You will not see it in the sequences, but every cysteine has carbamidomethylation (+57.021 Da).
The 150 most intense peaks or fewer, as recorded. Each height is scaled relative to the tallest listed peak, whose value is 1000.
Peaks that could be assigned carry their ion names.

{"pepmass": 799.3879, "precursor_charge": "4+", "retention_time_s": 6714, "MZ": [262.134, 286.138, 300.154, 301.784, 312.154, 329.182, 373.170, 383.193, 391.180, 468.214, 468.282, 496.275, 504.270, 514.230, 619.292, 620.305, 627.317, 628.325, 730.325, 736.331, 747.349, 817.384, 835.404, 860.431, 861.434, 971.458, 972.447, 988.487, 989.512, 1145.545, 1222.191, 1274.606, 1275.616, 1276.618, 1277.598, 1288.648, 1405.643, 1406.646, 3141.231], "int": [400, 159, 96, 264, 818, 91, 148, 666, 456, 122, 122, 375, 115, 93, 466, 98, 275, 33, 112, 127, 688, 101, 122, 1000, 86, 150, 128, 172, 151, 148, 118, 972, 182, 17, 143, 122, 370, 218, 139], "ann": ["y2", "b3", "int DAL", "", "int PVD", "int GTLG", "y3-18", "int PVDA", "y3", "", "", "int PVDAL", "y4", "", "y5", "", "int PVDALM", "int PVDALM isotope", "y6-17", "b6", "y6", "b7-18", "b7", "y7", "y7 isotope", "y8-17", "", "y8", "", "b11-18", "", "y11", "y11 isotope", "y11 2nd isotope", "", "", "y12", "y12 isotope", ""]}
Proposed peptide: LGDYTWVGTLGMPVDALMGTQQLQDIEDK (good, 90%)
Mods: none
Molecular formula: C140H220N34O47S2
Mass error: -2.7 ppm
Share of listed intensity explained: 85%
Bond coverage: 12 of 28
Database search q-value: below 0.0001
From protein: Uncharacterized protein (SMACR_01474, A0A8S8ZUC3)
Taxon: Sordaria macrospora
Order taken from the database: L1-D3, Y4-W6, G8-L17, G19-Q21, D28-K29

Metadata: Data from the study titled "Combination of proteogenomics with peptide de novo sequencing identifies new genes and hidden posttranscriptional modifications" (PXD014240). This sample is of Sordaria macrospora origin. Proteins were proteolysed with trypsin.